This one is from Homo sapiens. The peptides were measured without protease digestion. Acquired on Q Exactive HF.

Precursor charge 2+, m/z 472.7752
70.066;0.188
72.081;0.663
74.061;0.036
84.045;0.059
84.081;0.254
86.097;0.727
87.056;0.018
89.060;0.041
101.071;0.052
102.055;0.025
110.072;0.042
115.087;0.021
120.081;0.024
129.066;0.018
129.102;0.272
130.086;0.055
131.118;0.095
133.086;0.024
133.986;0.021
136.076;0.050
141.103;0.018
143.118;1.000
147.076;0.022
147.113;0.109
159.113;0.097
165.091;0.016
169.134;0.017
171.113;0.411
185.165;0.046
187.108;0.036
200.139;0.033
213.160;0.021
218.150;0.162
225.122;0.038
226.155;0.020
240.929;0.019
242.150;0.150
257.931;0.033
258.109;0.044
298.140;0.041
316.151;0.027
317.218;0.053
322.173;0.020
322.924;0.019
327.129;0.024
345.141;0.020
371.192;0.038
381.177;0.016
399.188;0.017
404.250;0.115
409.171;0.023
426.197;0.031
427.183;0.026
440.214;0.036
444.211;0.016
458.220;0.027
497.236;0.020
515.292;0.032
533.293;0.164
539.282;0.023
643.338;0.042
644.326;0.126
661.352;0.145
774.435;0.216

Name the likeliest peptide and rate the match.
AVLQESVAK [near certain, 99%]

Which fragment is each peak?
a2+ 143.118; Imm-L/I 86.097; Imm-V 72.081; b2+ 171.113; y1-H2O+ 129.102; Imm-K-NH3 84.081; y7+ 774.435; y5+ 533.293; y2+ 218.150; int(LQ) 242.150; y6+ 661.352; y6-NH3+ 644.326; y4+ 404.250; y1+ 147.113; int(SV-CO) 159.113; Imm-E-H2O 84.045; y1-NH3+ 130.086; y3+ 317.218; Imm-Q 101.071; int(VL-CO) 185.165; int(QE) 258.109; y6-H2O+ 643.338; int(ESV-H2O) 298.140; int(LQE) 371.192; int(SV) 187.108; y2-H2O+ 200.139; int(ESV) 316.151; Imm-E 102.055; int(QES-H2O) 327.129; int(VL) 213.160; int(QES) 345.141; y6-H2O++ 322.173; int(QESV) 444.211

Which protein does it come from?
Proline dehydrogenase 1, mitochondrial (PRODH, O43272), residues 280 to 288.